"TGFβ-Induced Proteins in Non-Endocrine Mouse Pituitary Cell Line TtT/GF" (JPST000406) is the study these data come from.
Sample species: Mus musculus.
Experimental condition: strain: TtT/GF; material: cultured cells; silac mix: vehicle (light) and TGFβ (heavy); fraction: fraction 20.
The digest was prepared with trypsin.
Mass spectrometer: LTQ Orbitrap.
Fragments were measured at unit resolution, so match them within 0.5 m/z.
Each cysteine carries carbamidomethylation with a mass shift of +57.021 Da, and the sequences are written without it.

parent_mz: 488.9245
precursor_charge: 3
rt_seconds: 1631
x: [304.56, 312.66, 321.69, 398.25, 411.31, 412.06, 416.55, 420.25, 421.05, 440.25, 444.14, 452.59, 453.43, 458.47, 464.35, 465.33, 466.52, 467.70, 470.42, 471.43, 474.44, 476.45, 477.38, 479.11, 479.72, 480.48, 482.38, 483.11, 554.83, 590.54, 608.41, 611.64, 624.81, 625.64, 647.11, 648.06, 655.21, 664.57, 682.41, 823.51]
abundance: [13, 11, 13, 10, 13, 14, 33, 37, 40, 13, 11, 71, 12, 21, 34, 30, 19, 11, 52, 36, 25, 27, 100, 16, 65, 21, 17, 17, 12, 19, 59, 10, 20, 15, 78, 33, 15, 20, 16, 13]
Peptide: HGK(+6)PTDNTPATWK(+6) (0.25) / none of these (0.75)
Precursor neutral mass: 1463.752 Da
What each peak is: 321.69 [b6^2], 440.25 [y3], 483.11 [parent-H2O^3], 554.83 [b11-H2O^2], 608.41 [y5], 664.57 [y12^2], 823.51 [y7]